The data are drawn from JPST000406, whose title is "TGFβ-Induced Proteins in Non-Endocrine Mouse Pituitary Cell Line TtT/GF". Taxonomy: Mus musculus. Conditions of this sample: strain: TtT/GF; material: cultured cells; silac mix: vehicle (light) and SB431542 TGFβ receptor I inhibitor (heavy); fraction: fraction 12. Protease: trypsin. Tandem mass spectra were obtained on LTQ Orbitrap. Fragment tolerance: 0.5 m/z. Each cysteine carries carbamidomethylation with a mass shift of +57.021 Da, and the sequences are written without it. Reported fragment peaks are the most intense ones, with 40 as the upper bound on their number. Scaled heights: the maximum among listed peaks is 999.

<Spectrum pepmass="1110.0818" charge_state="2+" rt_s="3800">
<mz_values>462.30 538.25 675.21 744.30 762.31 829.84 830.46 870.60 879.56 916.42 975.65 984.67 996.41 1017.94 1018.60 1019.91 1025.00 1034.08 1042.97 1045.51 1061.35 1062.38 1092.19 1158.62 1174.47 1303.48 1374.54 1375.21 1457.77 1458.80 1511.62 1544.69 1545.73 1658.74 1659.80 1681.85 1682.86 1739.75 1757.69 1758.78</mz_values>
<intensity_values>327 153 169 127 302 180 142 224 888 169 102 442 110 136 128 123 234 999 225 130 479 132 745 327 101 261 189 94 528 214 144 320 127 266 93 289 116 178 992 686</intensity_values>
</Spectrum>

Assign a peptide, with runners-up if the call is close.
AISHEHSPSDLEAHFVPLVK(+6)
Est. probability: 99%

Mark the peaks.
1034.08: b(19)^2+, 1757.69: b(16), 879.56: b(16)^2+, 1758.78: b(16) isotope, 1457.77: y(13), 1061.35: b(10), 984.67: b(18)^2+, 462.30: y(4), 1158.62: y(10), 1544.69: y(14), 762.31: b(7), 1681.85: y(15), 1658.74: b(15), 1303.48: b(12), 1458.80: y(13) isotope, 1374.54: b(13), 829.84: b(15)^2+, 1739.75: b(16)-H2O, 916.42: y(8), 675.21: b(6), 538.25: b(5), 1511.62: b(14), 1017.94: y(18)^2+, 1062.38: b(10) isotope, 1045.51: y(9), 744.30: b(7)-H2O, 1545.73: y(14) isotope, 1682.86: y(15) isotope, 1174.47: b(11), 1659.80: b(15) isotope